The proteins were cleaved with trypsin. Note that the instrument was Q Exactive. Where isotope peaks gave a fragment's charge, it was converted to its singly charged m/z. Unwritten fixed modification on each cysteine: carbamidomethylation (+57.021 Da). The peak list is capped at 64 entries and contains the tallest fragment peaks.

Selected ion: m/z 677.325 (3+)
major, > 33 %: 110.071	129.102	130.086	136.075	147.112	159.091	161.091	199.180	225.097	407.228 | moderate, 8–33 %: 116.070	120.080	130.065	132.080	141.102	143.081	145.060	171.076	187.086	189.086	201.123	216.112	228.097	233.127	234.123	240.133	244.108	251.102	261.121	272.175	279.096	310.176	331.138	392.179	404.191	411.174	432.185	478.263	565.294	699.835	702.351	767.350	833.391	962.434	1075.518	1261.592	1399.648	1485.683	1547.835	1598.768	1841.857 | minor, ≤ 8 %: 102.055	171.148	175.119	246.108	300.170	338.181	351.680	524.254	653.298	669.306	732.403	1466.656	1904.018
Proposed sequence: TSGWISHWLEMHSAPYK
Match confidence: 99%
PTMs: none
Monoisotopic mass: 2028.9516 Da
Intensity explained: 75%
Cleavages seen: 15 of 16
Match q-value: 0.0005
Measured neutral mass: 2028.953 Da
Annotation:
y1 +K	147.11
y2 +Y	310.18
y3 +P	407.23
y4 +A	478.26
y5 +S	565.29
y6 +H	702.35
y6^2	351.68
y7 +M	833.39
y8 +E	962.43
y9 +L	1075.52
y10 +W	1261.59
y11^2 +H	699.84
y12 +S	1485.68
y13 +I	1598.77
y15 +GW	1841.86
b2 +TS	189.09
b3 +G	246.11
b4 +W	432.19
y1-18	129.10
y1-17	130.09
b2-18	171.08
b3-18	228.10
a2	161.09
a4	404.19
internal SG	145.06
internal IS	201.12
internal GW-28	216.11
internal SH	225.10
internal PY-28	233.13
internal GW	244.11
internal PY	261.12
internal WI-28	272.18
internal WI	300.17
internal SGW	331.14
internal ISH	338.18
internal SHW	411.17
immonium E	102.06
immonium H	110.07
immonium Y	136.08
immonium W	159.09